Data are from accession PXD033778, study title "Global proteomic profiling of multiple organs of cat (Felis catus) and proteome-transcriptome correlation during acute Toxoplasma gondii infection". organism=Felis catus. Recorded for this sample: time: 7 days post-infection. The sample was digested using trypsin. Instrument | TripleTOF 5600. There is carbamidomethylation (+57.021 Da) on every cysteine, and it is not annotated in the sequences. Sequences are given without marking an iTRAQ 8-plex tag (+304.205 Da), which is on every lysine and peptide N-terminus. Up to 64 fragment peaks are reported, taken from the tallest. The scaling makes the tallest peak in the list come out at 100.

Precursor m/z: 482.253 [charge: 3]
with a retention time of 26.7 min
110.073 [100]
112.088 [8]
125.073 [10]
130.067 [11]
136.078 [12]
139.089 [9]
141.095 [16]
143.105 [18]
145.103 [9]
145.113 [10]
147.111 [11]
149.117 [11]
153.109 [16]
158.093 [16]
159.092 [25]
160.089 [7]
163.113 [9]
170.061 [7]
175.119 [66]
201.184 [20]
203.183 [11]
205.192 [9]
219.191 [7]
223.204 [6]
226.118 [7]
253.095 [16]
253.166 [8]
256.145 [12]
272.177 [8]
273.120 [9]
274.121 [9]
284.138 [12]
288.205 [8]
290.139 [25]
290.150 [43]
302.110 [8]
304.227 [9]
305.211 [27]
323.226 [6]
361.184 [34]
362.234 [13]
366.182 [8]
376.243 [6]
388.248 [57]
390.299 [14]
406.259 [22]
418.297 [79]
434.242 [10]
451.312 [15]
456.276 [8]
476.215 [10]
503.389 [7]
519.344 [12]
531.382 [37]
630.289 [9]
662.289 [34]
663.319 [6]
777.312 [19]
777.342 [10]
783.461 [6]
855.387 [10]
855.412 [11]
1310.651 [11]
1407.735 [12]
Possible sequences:
* ILHDWADDR - 0.99
Elemental formula: C57[13C]7H97N18[15N]O19; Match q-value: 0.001; Protein match: Acetylserotonin O-methyltransferase like (ASMTL, A0ABI7VV43); Measured neutral mass: 1443.737 Da; Residues the ladder does not order: A6-D7
Fragment assignments: Imm-H = 110.073; b1 = 418.297; y1 = 175.119; y2 = 290.150; b2 = 531.382; y5 = 662.289; cleaved tag = 305.211; Imm-W = 159.092; y6 = 777.312; y1-17 = 158.093; internal HD = 253.095; a1 = 390.299; y4 = 476.215; y2-17 = 273.120; Imm-R-17 = 112.088; a2 = 503.389; b4 = 783.461